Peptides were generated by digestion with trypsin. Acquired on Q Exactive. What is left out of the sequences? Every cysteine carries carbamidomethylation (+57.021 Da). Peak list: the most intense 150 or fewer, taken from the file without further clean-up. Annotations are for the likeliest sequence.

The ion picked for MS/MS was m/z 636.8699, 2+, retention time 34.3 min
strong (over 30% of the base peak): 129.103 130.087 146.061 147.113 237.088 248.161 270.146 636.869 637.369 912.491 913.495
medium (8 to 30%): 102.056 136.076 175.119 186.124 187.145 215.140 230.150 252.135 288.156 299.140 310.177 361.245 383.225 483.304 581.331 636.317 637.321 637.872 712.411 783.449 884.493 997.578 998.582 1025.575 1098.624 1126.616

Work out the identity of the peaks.
- 102.056: E immonium
- 129.103: y1-H2O
- 130.087: y1-NH3
- 147.113: y1
- 187.145: int. LT-CO
- 215.140: int. LT
- 230.150: y2-H2O
- 248.161: y2
- 361.245: y3
- 383.225: b7-H2O++
- 483.304: b4
- 636.869: precursor++
- 637.369: precursor++ isotope
- 637.872: precursor++ 2nd isotope
- 712.411: b6
- 783.449: b7
- 884.493: a8
- 912.491: b8
- 913.495: b8 isotope
- 997.578: a9
- 998.582: a9 isotope
- 1025.575: b9
- 1098.624: a10
- 1126.616: b10

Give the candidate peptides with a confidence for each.
NRLVQTAELTK
How sure: near certain, 99%

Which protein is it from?
Glia maturation factor gamma (GMFG, A0A3Q2HNJ9), residues 187 to 197.

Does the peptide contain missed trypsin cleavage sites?
Yes; the enzyme missed 1, after R2.

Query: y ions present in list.
y1, y2 and y3.